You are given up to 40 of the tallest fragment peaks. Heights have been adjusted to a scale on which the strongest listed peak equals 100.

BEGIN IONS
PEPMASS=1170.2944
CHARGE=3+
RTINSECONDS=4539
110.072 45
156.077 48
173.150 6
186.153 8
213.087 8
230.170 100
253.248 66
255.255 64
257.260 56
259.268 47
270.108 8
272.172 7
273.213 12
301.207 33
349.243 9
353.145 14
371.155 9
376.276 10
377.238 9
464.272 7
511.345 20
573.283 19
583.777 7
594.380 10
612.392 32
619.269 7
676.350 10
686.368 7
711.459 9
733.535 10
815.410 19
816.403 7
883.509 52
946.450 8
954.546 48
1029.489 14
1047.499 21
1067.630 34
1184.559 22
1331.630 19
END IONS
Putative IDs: {"[TMT6plex]-NNDLEMTHFIEGEYLAEQVEAIK[TMT6plex]K[TMT6plex]": 0.90}
Theoretical neutral mass: 3507.8528 Da
Intensity explained: 32%
Cleavages seen: 9 of 23
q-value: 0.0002
Neutral mass: 3507.861 Da
Order not fixed by the main ion series: N1-D3, I10-I22
Explained peaks: 110.072 [imm(H)], 230.170 [tag ion], 376.276 [y1+], 573.283 [b3+], 583.777 [b8-H2O++], 686.368 [b4+], 733.535 [y2+], 815.410 [b5+], 946.450 [b6+], 1029.489 [b7-H2O+], 1047.499 [b7+], 1184.559 [b8+], 1331.630 [b9+]

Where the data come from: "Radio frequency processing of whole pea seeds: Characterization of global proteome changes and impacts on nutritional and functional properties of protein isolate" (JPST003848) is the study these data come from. The sample analysed here came from Lathyrus oleraceus subsp. oleraceus. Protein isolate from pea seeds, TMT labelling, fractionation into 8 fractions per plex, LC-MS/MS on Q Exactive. The digestion used trypsin. What were the spectra measured on? Q Exactive.